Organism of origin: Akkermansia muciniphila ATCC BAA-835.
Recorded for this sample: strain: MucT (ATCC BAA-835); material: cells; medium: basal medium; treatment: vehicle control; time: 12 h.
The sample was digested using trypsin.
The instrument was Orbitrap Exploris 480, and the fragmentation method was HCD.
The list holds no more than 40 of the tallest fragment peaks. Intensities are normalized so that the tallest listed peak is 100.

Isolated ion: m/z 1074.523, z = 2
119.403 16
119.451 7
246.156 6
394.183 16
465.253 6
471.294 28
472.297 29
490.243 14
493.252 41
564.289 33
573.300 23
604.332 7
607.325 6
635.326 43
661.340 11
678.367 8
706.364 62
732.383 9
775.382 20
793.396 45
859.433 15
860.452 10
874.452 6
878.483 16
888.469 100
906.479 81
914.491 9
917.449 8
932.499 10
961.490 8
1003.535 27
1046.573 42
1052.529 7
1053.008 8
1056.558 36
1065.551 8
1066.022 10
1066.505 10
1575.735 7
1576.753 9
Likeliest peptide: TVDDFRHEYIIADTPEAR (prob. 60%)
Observed mass: 2147.031 Da
Fragment matches:
y(2) 246.16
y(5) 573.30
y(14)²⁺ 859.43
b(13) 1575.74
precursor-NH3²⁺ 1066.02